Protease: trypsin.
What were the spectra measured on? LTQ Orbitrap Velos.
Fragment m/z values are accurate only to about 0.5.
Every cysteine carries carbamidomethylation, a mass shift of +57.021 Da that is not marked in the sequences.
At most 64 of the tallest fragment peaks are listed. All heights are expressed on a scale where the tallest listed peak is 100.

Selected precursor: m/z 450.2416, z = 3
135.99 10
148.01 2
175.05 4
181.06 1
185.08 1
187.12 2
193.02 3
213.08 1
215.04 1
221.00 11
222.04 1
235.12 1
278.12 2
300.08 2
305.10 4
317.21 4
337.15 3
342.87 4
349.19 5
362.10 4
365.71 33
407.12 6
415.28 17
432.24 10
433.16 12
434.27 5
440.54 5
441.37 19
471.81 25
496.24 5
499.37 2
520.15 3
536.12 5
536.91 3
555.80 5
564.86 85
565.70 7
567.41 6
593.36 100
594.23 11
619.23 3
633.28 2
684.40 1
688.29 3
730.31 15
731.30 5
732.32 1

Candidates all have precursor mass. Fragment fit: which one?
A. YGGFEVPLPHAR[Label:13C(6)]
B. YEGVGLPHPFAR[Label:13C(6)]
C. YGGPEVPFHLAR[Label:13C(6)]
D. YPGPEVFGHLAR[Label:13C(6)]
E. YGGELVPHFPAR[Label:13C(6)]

Chosen: E (YGGELVPHFPAR[Label:13C(6)]). Matching the b and y ions to the spectrum gives 8 for A, 8 for B, 7 for C, 4 for D and 18 for E.

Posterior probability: 99%
Fragment assignments:
ion	m/z
y1 +R[Label:13C(6)]	181.06
y3 +PA	349.19
y3^2	175.05
y4 +F	496.24
y5 +H	633.28
y5^2	317.21
y6 +P	730.31
y6^2	365.71
y7^2 +V	415.28
y8^2 +L	471.81
y10^2 +GE	564.86
y11^2 +G	593.36
b2 +YG	221.00
b3 +G	278.12
b4 +E	407.12
b5 +L	520.15
b6 +V	619.23
a2	193.02
imm Y	135.99
y6+i	731.30